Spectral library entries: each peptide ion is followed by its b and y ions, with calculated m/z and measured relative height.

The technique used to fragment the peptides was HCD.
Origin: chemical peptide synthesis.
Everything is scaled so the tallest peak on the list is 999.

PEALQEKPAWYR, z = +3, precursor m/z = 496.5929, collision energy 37
175.119, int 130 y1
227.103, int 241 b2
298.140, int 344 b3
338.182, int 62 y2
346.679, int 68 y5^2+
410.727, int 13 y6^2+
411.224, int 88 b4
524.262, int 141 y3
539.277, int 43 y8^2+
539.282, int 43 b5
595.299, int 216 y4
595.819, int 25 y9^2+
631.338, int 22 y10^2+
668.325, int 10 b6
692.352, int 999 y5
695.859, int 10 y11^2+
796.420, int 8 b7
820.446, int 138 y6
949.489, int 125 y7
1077.548, int 69 y8
1190.632, int 12 y9

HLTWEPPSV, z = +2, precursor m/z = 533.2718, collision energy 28
118.086, int 186 y1
205.118, int 57 y2
251.150, int 251 b2
302.171, int 282 y3
334.164, int 61 b5^2+
352.198, int 46 b3
382.690, int 86 b6^2+
399.224, int 921 y4
538.277, int 128 b4
667.320, int 999 b5
764.373, int 137 b6
948.457, int 104 b8

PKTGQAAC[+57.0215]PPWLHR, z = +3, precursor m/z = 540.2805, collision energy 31
175.119, int 154 y1
226.155, int 213 b2
312.178, int 78 y2
327.203, int 23 b3
327.682, int 15 b7^2+
354.701, int 200 y5^2+
403.227, int 738 y6^2+
407.697, int 18 b8^2+
425.262, int 119 y3
456.224, int 12 b9^2+
483.242, int 71 y7^2+
512.283, int 44 b5
583.320, int 106 b6
597.790, int 22 b11^2+
611.341, int 156 y4
654.357, int 205 b7
697.343, int 78 y12^2+
708.394, int 648 y5
761.391, int 53 y13^2+
805.447, int 999 y6
814.388, int 205 b8
965.477, int 182 y7
1036.515, int 68 y8
1107.552, int 22 y9

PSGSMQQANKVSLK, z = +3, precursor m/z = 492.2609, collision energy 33
147.113, int 641 y1
185.092, int 288 b2
242.114, int 91 b3
260.197, int 198 y2
329.146, int 167 b4
347.229, int 375 y3
446.297, int 182 y4
460.186, int 205 b5
573.819, int 170 y10^2+
574.392, int 103 y5
588.245, int 138 b6
617.335, int 117 y11^2+
645.845, int 324 y12^2+
688.435, int 284 y6
689.361, int 999 y13^2+
759.472, int 408 y7
787.340, int 61 b8
887.531, int 210 y8
1015.589, int 89 y9

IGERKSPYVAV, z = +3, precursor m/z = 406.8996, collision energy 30
118.086, int 999 y1
171.113, int 110 b2
189.123, int 435 y2
336.195, int 34 b6^2+
384.722, int 52 b7^2+
456.257, int 56 b4
466.253, int 400 b8^2+
515.788, int 271 b9^2+
551.306, int 105 b10^2+
553.304, int 44 y10^2+
584.352, int 56 b5
671.383, int 119 b6
768.436, int 20 b7
931.500, int 92 b8